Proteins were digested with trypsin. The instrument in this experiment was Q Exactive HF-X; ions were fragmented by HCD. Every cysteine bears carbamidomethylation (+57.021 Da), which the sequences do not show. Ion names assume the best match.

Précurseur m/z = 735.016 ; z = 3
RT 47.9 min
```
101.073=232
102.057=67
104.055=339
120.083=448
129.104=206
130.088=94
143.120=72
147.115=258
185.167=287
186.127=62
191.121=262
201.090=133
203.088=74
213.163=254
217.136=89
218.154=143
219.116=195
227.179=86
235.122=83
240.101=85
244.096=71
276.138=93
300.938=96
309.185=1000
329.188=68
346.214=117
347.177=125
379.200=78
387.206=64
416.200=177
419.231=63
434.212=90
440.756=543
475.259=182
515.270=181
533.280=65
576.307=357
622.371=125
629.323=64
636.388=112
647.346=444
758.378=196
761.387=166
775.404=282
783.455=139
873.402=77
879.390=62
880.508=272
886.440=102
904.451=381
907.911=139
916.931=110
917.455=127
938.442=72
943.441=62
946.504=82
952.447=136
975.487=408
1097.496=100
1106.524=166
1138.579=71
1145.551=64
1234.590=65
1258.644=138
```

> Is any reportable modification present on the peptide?
No, nothing to report.

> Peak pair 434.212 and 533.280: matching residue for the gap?
Spacing 99.068 -> valine (V), residue mass 99.068.

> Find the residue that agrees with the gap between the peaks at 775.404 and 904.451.
That is a gap of 129.047, so it matches glutamate (E) (residue mass 129.043).

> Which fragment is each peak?
147.12 (y1), 218.15 (y2), 346.21 (y3), 475.26 (y4), 576.31 (y5), 647.35 (y6), 775.40 (y7), 904.45 (y8), 975.49 (y9), 1106.52 (y10), 1234.59 (y12), 219.12 (b2), 347.18 (b3), 434.21 (b4), 533.28 (b5), 129.10 (y1-H2O), 130.09 (y1-NH3), 329.19 (y3-NH3), 758.38 (y7-NH3), 379.20 (y7-H2O²⁺), 886.44 (y8-H2O), 416.20 (b4-H2O), 515.27 (b5-H2O), 191.12 (a2), 201.09 (int(AE)), 203.09 (int(AM)), 244.10 (int(DGA)), 276.14 (int(FQ)), 101.07 (Imm-Q), 102.06 (Imm-E), 104.06 (Imm-M), 120.08 (Imm-F)

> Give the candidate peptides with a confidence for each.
{"AFQSVSSFDGAMAEQATEQAK": "very strong"}

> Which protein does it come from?
Universal stress protein (MX635_04995, A0AAW8RC87, Carnobacterium divergens), residues 46 to 66 (not unique: other genes encoding it, 2).